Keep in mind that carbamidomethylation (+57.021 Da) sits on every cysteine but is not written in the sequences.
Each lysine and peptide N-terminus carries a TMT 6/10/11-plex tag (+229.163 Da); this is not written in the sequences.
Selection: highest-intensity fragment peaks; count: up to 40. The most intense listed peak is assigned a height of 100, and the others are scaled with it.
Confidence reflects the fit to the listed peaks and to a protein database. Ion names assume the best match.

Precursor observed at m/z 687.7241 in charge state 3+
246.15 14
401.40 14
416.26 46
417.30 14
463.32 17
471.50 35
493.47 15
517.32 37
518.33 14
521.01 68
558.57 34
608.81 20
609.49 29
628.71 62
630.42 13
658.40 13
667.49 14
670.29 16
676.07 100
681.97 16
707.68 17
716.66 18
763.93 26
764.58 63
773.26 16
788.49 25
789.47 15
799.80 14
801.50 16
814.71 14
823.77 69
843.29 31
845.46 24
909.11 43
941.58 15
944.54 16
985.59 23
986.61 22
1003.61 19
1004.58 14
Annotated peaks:
246.15  y_2
416.26  y_4
517.32  y_5
630.42  y_6
788.49  y_8
845.46  y_9
1003.61  y_11
801.50  b_5
401.40  b_5 2+
558.57  b_9 2+
608.81  b_10 2+
716.66  b_13 2+
773.26  b_14 2+
823.77  b_15 2+
985.59  y_11-H2O
493.47  y_11-H2O 2+
941.58  b_7-H2O
763.93  b_14-H2O 2+
814.71  b_15-H2O 2+
681.97  precursor-H2O 3+
417.30  y_4 M+1
518.33  y_5 M+1
789.47  y_8 M+1
1004.58  y_11 M+1
First choice: LDMLVASVGTGGTITGIAR (90%)
Modifications: only the fixed ones; Explained intensity: 49%; Cleavages seen: 9 of 18; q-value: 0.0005; From protein: Cystathionine beta-synthase (CBS, P35520); Residues: 248-266; Organism: Homo sapiens; Order not shown by the fragments: L1-V5, A6-V8, G12-T13, G16-I17, A18-R19

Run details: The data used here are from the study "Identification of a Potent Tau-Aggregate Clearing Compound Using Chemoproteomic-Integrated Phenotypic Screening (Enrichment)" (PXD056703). Source species: Homo sapiens. Conditions of this sample: strain: SH-SY5Y; material: cell lysate; extract: streptavidin enrichment of probe-labelled proteins. Digestion was done with trypsin. Fragment spectra were generated by CID and measured on Orbitrap Fusion Lumos. Expect fragment mass errors of up to 0.5 m/z.